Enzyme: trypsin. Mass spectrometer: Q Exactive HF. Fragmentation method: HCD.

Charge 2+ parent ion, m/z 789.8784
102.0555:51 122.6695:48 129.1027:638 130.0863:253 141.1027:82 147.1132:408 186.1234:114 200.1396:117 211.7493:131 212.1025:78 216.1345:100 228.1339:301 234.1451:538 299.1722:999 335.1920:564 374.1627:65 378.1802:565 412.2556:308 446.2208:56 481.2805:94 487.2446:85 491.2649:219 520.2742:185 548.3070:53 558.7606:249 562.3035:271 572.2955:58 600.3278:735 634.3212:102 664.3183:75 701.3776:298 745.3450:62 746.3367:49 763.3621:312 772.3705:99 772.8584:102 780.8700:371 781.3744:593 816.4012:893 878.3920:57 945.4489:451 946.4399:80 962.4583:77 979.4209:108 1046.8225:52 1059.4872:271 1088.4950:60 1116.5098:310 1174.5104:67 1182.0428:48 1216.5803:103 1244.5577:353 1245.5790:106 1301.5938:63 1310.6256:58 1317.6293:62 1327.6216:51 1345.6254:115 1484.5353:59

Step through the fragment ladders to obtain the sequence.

Neutral precursor mass: 1577.742 Da, from m/z 789.8784 at charge 2+.

Here is the y series, read from the C-terminus and starting from water plus a proton (19.018):
y1 147.1132: +128.0954 = K
y2 234.1451: +87.0319 = S
y3 335.1920: +101.0469 = T
y5 520.2742: +185.0822 = possibly A + N, or G + Q (order not shown)
y6 634.3212: +114.0470 = N
y7 763.3621: +129.0409 = E
y8 878.3920: +115.0299 = D
y9 979.4209: +101.0289 = T
What remains between the final y ion and the whole peptide (MH+)? 599.33 = a gap, not read here

b series, read from the N-terminus, starting from a proton (1.007):
b(n) 374.1627: +373.1554 = a gap, not read here
b(n) 487.2446: +113.0819 = L/I
b(n) 600.3278: +113.0832 = L/I
b(n) 701.3776: +101.0498 = T
b(n) 816.4012: +115.0236 = D
b(n) 945.4489: +129.0477 = E
b(n) 1059.4872: +114.0383 = N
b(n) 1116.5098: +57.0226 = G
b(n) 1244.5577: +128.0479 = Q
b(n) 1345.6254: +101.0677 = T
What is left from the last b ion to MH+ less water: 215.11 = possibly K + S (order not shown)

These singly charged ions give only part of the sequence: [373.1554 Da]LLTDENGQTSK. L is written for L/I.

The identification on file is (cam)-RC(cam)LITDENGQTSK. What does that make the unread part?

Gap 373.1554 -> (cam)-RC(cam) (373.153)
Total: 1577.747 Da calculated, 1577.742 Da from the precursor.

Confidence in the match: high, 85%
Interpreted peaks: 816.4012 = b6; 600.3278 = b4; 129.1027 = y1-H2O; 781.3744 = precursor-NH3 2+; 335.1920 = y3; 234.1451 = y2; 945.4489 = b7; 147.1132 = y1; 780.8700 = precursor-H2O 2+; 1244.5577 = b10; 763.3621 = y7; 1116.5098 = b9; 701.3776 = b5; 1059.4872 = b8; 130.0863 = y1-NH3; 558.7606 = b9 2+; 520.2742 = y5; 1345.6254 = b11; 979.4209 = y9; 1216.5803 = a10; 634.3212 = y6; 216.1345 = y2-H2O; 487.2446 = b3; 664.3183 = b11-H2O 2+; 374.1627 = b2; 1317.6293 = a11; 745.3450 = y7-H2O; 878.3920 = y8; 446.2208 = y4-NH3; 1327.6216 = b11-H2O; 102.0555 = imm E; 746.3367 = y7-NH3